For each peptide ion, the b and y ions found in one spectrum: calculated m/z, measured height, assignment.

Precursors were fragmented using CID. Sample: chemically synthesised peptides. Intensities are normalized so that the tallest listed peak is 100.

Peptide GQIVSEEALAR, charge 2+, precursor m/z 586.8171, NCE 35
175.12 [3] <y1>
186.09 [21] <b2>
246.16 [20] <y2>
299.17 [39] <b3>
359.24 [18] <y3>
398.24 [26] <b4>
430.28 [14] <y4>
485.27 [10] <b5>
494.28 [15] <y9^2>
558.31 [1] <y10^2>
559.32 [15] <y5>
614.31 [6] <b6>
688.36 [20] <y6>
743.36 [6] <b7>
775.39 [100] <y7>
814.39 [12] <b8>
874.46 [99] <y8>
927.48 [24] <b9>
987.55 [43] <y9>
998.52 [14] <b10>

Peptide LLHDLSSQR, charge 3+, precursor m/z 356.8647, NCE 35
175.12 [6] <y1>
182.62 [3] <b3^2>
195.61 [19] <y3^2>
227.18 [6] <b2>
239.12 [19] <y4^2>
240.13 [32] <b4^2>
295.67 [10] <y5^2>
296.68 [29] <b5^2>
303.18 [32] <y2>
340.19 [39] <b6^2>
364.23 [6] <b3>
383.71 [3] <b7^2>
390.21 [100] <y3>
421.71 [39] <y7^2>
447.74 [3] <b8^2>
477.24 [65] <y4>
478.25 [97] <y8^2>
479.26 [58] <b4>
590.33 [10] <y5>
592.35 [19] <b5>
679.38 [10] <b6>

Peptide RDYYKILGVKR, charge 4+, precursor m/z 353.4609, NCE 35
136.57 [2] <b2^2>
175.12 [7] <y1>
201.64 [3] <y3^2>
230.16 [4] <y4^2>
272.14 [44] <b2>
286.70 [11] <y5^2>
299.63 [7] <b4^2>
303.21 [17] <y2>
326.21 [8] <y8^3>
337.19 [2] <b8^3>
343.24 [23] <y6^2>
380.57 [100] <y9^3>
402.28 [3] <y3>
407.29 [28] <y7^2>
412.91 [3] <b10^3>
418.91 [5] <y10^3>
420.22 [4] <b6^2>
435.20 [20] <b3>
459.30 [17] <y4>
476.77 [1] <b7^2>
488.82 [18] <y8^2>
505.28 [4] <b8^2>
570.35 [4] <y9^2>
572.39 [11] <y5>
598.26 [10] <b4>
685.47 [5] <y6>
726.36 [2] <b5>

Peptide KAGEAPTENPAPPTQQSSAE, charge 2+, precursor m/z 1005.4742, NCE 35
457.24 [3] <b5>
784.38 [12] <b8>
809.40 [3] <b16^2>
847.38 [4] <y8>
852.91 [2] <b17^2>
896.43 [3] <b18^2>
898.43 [16] <b9>
931.95 [12] <b19^2>
944.43 [100] <y9>
1015.47 [1] <y10>
1066.52 [88] <b11>
1112.52 [17] <y11>
1163.57 [4] <b12>
1226.56 [12] <y12>
1361.67 [3] <b14>
1489.73 [4] <b15>
1553.71 [7] <y15>
1624.74 [2] <y16>

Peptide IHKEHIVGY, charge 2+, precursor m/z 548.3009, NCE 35
182.08 [8] <y1>
239.10 [11] <y2>
251.15 [61] <b2>
323.18 [2] <b5^2>
338.17 [8] <y3>
359.18 [3] <y6^2>
379.25 [8] <b3>
379.72 [3] <b6^2>
429.25 [100] <b7^2>
451.26 [4] <y4>
457.76 [42] <b8^2>
491.76 [96] <y8^2>
508.29 [10] <b4>
588.31 [9] <y5>
645.35 [9] <b5>
717.36 [8] <y6>
758.43 [28] <b6>
845.45 [80] <y7>
857.50 [12] <b7>
914.52 [2] <b8>
982.51 [2] <y8>

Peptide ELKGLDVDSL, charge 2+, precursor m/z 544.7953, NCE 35
219.13 [80] <y2>
243.13 [11] <b2>
334.16 [100] <y3>
371.23 [9] <b3>
423.73 [6] <y8^2>
428.25 [3] <b4>
433.23 [26] <y4>
435.73 [6] <b8^2>
479.25 [69] <b9^2>
480.27 [29] <y9^2>
656.36 [23] <b6>
718.36 [26] <y7>
755.43 [63] <b7>
846.46 [60] <y8>
870.46 [83] <b8>
957.49 [43] <b9>